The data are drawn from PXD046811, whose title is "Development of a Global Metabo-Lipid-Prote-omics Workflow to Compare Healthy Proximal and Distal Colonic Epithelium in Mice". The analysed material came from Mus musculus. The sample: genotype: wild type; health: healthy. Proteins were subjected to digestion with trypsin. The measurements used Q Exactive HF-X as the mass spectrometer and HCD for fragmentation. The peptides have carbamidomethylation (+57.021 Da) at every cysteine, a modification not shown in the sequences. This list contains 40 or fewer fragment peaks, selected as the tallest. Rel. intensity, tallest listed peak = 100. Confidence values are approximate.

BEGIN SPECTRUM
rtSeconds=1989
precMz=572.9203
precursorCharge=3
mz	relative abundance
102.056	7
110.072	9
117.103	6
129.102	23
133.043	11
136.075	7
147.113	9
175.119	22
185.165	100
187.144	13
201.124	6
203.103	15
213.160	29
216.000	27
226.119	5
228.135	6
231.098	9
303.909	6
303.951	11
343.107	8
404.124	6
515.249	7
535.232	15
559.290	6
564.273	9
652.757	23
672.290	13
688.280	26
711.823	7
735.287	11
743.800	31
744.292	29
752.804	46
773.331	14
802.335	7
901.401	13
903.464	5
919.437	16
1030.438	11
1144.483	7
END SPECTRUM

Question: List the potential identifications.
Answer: LVEACNEQTHNMDR
How sure: almost certain

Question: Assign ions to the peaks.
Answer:
ion	m/z
immonium E	102.056
immonium H	110.072
immonium C(cam)	133.043
y1	175.119
a2	185.165
b2	213.160
internal-CNE	404.124
y4	535.232
y10 2+	652.757
y5	672.290
y11 2+	688.280
y12-H2O 2+	743.800
y12-NH3 2+	744.292
y12 2+	752.804
y6	773.331
y13 2+	802.335
y7	901.401
y8	1030.438
y9	1144.483